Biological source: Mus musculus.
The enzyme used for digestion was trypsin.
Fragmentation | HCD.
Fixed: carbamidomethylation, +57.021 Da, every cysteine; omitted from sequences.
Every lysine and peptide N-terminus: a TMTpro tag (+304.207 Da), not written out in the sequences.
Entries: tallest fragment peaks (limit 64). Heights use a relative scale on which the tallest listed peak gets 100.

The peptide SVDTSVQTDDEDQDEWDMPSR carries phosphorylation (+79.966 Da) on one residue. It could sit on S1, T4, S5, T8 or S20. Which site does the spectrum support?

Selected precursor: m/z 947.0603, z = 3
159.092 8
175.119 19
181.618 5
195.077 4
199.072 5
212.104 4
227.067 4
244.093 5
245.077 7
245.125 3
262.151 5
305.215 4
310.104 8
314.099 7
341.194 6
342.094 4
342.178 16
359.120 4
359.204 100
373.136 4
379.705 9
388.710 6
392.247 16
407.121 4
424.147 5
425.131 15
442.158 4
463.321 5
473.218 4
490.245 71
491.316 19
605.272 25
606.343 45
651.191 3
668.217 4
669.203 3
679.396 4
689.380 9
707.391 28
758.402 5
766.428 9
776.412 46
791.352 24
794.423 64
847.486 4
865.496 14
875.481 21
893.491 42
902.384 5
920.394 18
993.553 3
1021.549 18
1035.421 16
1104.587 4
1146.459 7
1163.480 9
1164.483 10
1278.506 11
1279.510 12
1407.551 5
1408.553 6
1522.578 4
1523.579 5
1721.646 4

The site is T8, and the peptide is written SVDTSVQT[Phospho]DDEDQDEWDMPSR. Evidence: b5+ at 794.423, b6+ at 893.491 and b7+ at 1021.549. Fits T8. Does not fit S5. Looking at b4+ at 707.391, b5+ at 794.423 and b6+ at 893.491, the match is with T8, not with T4. Putting the modification on T8 matches b3+ at 606.343, b5+ at 794.423 and b6+ at 893.491; putting it on S1 does not.

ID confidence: 99%
Interpreted peaks: 175.119: y1+, 262.151: y2+, 359.204: y3+, 490.245: y4+, 605.272: y5+, 791.352: y6+, 920.394: y7+, 1035.421: y8+, 1163.480: y9+, 1278.506: y10+, 1407.551: y11+, 1522.578: y12+, 392.247: b1+, 491.316: b2+, 606.343: b3+, 707.391: b4+, 794.423: b5+, 893.491: b6+, 1021.549: b7+, 245.125: y2-NH3+, 341.194: y3-H2O+, 342.178: y3-NH3+, 473.218: y4-NH3+, 902.384: y7-H2O+, 1146.459: y9-NH3+, 689.380: b4-H2O+, 776.412: b5-H2O+, 875.481: b6-H2O+, 1104.587: b8-H3PO4+, 463.321: a2+, 679.396: a4+, 766.428: a5+, 865.496: a6+, 993.553: a7+, 227.067: int DE-H2O, 244.093: int DQ, 245.077: int DE, 359.120: int DQD, 373.136: int EDQ, 159.092: W immonium, 305.215: cleaved tag, 1164.483: y9+ M+1, 1279.510: y10+ M+1, 1408.553: y11+ M+1, 1523.579: y12+ M+1